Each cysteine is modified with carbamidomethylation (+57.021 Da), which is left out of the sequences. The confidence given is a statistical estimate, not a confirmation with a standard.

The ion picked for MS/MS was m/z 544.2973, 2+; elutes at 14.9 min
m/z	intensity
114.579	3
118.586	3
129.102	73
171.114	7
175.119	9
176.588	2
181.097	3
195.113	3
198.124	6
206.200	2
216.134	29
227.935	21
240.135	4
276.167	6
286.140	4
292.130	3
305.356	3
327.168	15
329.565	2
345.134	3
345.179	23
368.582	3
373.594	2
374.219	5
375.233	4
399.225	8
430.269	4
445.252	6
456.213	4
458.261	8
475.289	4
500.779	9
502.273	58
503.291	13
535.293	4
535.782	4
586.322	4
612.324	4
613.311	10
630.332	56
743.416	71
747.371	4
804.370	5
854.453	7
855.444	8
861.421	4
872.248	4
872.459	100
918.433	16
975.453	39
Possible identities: {"SKELQGAQAR": "99%"}
Calculated monoisotopic mass: 1086.5782 Da; Error: +1.7 ppm; Matched intensity: 62%; Bonds covered: 8 of 9; Protein: Apolipoprotein E (APOE, G5CBM7); Species: Heterocephalus glaber; Peptide ends: one end was not made by the enzyme; Order not shown by the fragments: Q8-A9
Interpreted peaks:
114.579	3	?
118.586	3	?
129.102	73	?
171.114	7	?
175.119	9	y1
176.588	2	?
181.097	3	?
195.113	3	?
198.124	6	b2-H2O
206.200	2	?
216.134	29	b2
227.935	21	?
240.135	4	?
276.167	6	?
286.140	4	?
292.130	3	?
305.356	3	?
327.168	15	b3-H2O
329.565	2	?
345.134	3	?
345.179	23	b3
368.582	3	?
373.594	2	?
374.219	5	y3
375.233	4	?
399.225	8	?
430.269	4	a4
445.252	6	y4
456.213	4	?
458.261	8	b4
475.289	4	?
500.779	9	y9^2+
502.273	58	y5
503.291	13	?
535.293	4	precursor-H2O^2+
535.782	4	precursor-NH3^2+
586.322	4	b5
612.324	4	?
613.311	10	y6-NH3
630.332	56	y6
743.416	71	y7
747.371	4	?
804.370	5	?
854.453	7	y8-H2O
855.444	8	?
861.421	4	?
872.248	4	?
872.459	100	y8
918.433	16	?
975.453	39	?

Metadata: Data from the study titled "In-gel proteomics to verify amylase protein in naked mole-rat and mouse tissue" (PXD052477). Species in the dataset: Mus musculus and Heterocephalus glaber. Recorded for this sample: extract: in-gel tryptic digest. Cleaved with trypsin. Acquired on Orbitrap Exploris 480 with HCD.